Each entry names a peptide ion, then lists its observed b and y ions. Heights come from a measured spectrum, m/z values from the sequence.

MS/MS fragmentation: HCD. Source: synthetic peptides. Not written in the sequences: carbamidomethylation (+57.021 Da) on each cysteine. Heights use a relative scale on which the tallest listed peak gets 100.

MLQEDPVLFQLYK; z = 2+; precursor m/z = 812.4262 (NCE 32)
{1007.592, 100} = y8
{698.387, 45} = y5
{1251.662, 34} = y10
{1122.619, 33} = y9
{811.471, 32} = y6
{373.190, 30} = b3
{245.132, 30} = b2
{551.319, 23} = y4
{310.176, 20} = y2
{423.260, 17} = y3
{147.113, 13} = y1
{1379.721, 12} = y11
{504.300, 9} = y8++
{617.260, 9} = b5
{502.233, 7} = b4
{910.540, 7} = y7
{926.465, 3} = b8
{1492.805, 2} = y12
{1073.534, 1} = b9
{714.313, 1} = b6
{690.364, 1} = y11++
{561.813, 1} = y9++

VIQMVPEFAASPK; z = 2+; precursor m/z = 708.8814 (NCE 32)
{846.436, 100} = y8
{341.218, 61} = b3
{945.504, 20} = y9
{472.259, 20} = b4
{1076.544, 19} = y10
{213.160, 19} = b2
{423.721, 18} = y8++
{331.198, 13} = y3
{620.340, 10} = y6
{244.166, 10} = y2
{473.272, 9} = y5
{1204.603, 9} = y11
{402.235, 5} = y4
{147.113, 3} = y1
{571.327, 3} = b5
{749.383, 3} = y7
{602.805, 1} = y11++
{1317.687, 1} = y12

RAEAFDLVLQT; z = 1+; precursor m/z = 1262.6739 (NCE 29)
{690.321, 100} = b6
{1143.616, 20} = b10
{357.188, 11} = b3
{1015.557, 6} = b9
{803.405, 5} = b7
{902.473, 4} = b8
{575.294, 4} = b5
{228.146, 3} = b2
{428.225, 2} = b4